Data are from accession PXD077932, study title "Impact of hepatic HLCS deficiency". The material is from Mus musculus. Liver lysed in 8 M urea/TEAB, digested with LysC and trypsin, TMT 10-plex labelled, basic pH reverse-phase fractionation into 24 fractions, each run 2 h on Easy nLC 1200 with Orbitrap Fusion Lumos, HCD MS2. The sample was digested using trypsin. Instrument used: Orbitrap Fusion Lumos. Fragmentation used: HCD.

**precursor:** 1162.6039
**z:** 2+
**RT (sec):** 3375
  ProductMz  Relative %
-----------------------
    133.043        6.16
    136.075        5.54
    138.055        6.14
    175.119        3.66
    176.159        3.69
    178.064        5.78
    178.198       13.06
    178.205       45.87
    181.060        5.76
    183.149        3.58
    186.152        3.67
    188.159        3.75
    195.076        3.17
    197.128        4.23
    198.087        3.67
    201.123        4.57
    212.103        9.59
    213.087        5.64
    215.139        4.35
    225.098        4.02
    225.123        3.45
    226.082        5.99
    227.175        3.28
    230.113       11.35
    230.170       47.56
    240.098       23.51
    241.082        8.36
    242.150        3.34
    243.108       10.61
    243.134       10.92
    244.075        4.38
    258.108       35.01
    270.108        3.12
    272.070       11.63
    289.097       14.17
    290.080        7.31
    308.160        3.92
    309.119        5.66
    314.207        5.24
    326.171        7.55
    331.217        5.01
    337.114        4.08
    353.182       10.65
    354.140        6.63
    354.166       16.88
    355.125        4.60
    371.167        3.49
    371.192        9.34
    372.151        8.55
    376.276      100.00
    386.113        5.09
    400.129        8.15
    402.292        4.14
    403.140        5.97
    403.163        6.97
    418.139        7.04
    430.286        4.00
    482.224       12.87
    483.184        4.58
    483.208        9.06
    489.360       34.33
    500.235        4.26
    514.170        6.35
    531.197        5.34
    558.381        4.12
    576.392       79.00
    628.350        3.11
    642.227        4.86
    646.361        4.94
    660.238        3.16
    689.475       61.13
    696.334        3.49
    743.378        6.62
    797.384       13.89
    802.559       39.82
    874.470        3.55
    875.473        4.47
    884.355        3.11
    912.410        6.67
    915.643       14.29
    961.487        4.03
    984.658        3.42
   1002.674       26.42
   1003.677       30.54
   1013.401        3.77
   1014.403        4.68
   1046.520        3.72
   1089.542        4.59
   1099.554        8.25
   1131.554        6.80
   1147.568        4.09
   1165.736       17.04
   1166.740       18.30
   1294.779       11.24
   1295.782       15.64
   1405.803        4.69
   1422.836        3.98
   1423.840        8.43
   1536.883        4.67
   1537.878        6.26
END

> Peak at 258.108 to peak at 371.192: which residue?
The separation is 113.084, consistent with leucine or isoleucine (L/I) at residue mass 113.084.

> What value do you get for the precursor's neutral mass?
2323.193 Da; that is (m/z − 1.00728) times 2.

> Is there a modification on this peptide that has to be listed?
Yes. Reportable: carbamidomethylation on C5 and a TMT 6/10/11-plex tag on K17.

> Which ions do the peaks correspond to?
376.28 = y_1 | 489.36 = y_2 | 576.39 = y_3 | 689.48 = y_4 | 802.56 = y_5 | 915.64 = y_6 | 1002.67 = y_7 | 1165.74 = y_8 | 1294.78 = y_9 | 1422.84 = y_10 | 1536.88 = y_11 | 258.11 = b_2 | 371.19 = b_3 | 500.24 = b_4 | 558.38 = y_3-H2O | 984.66 = y_7-H2O | 1405.80 = y_10-NH3 | 240.10 = b_2-H2O | 241.08 = b_2-NH3 | 353.18 = b_3-H2O | 354.17 = b_3-NH3 | 482.22 = b_4-H2O | 483.21 = b_4-NH3 | 884.36 = b_7-H2O | 1013.40 = b_8-NH3 | 230.11 = a_2 | 201.12 = internal SL | 215.14 = internal EI-CO | 225.12 = internal EI-H2O | 227.18 = internal LL | 243.11 = internal QN | 243.13 = internal EI | 272.07 = internal EC(+57.02)-H2O | 289.10 = internal C(+57.02)Q | 290.08 = internal EC(+57.02) | 314.21 = internal SLL | 354.14 = internal NQE-H2O | 371.17 = internal QNQ | 372.15 = internal NQE | 400.13 = internal EC(+57.02)Q-H2O | 403.14 = internal C(+57.02)QN | 403.16 = internal IEC(+57.02) | 418.14 = internal EC(+57.02)Q | 531.20 = internal C(+57.02)QNQ | 133.04 = imm. C(cam) | 136.08 = imm. Y | 230.17 = whole tag | 1003.68 = y_7 iso1 | 1014.40 = b_8-NH3 iso1 | 1166.74 = y_8 iso1 | 1295.78 = y_9 iso1 | 1537.88 = y_11 iso1

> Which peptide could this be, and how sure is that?
QEIEC(+57.02)QNQEYSLLLSIK(+229.16) [99%]

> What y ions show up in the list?
y1, y2, y3, y4, y5, y6, y7, y8, y9, y10 and y11.

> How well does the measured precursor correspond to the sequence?
m/z (calc) = 1162.6039; error = 0.0 ppm.